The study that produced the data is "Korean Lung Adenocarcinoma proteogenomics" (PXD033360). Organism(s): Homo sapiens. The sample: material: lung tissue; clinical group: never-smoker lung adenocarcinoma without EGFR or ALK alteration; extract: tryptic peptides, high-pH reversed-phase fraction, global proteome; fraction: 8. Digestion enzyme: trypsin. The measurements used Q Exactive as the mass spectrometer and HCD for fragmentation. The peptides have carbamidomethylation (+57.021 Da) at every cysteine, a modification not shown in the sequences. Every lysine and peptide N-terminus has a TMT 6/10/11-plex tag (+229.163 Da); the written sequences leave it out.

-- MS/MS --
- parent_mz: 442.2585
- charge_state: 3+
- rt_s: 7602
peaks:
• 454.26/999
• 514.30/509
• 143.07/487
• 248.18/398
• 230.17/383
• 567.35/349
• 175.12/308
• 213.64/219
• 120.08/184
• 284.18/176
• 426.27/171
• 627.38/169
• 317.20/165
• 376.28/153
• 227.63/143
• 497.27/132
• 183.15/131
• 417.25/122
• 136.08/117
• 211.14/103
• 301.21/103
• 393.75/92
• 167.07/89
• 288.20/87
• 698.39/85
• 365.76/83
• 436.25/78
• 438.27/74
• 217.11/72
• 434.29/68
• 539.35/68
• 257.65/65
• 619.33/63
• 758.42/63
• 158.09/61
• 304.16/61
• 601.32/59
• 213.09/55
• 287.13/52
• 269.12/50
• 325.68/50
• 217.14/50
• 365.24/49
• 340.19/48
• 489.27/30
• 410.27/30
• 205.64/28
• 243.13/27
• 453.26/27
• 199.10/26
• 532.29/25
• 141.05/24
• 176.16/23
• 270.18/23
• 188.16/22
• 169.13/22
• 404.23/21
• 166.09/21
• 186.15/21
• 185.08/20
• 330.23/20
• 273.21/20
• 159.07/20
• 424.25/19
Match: SHLMLPLER, firm
Precursor mass error: +0.1 ppm | Intensity explained: 58% | Cleavages seen: 8 of 8 | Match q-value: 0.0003 | Species: Homo sapiens | Precursor neutral mass: 1323.754 Da | Stretches of unproven order: none
Ion assignments: b2 (454.26), y4 (514.30), cleaved tag (230.17), b3 (567.35), y1 (175.12), b3^2 (284.18), a2 (426.27), y5 (627.38), b1 (317.20), b2^2 (227.63), y4-NH3 (497.27), LP-CO internal (183.15), y3 (417.25), LP internal (211.14), b4 (698.39), a3 (539.35), y4^2 (257.65), y6 (758.42), y1-NH3 (158.09), y2 (304.16), y2-NH3 (287.13), PLE internal (340.19), LE internal (243.13)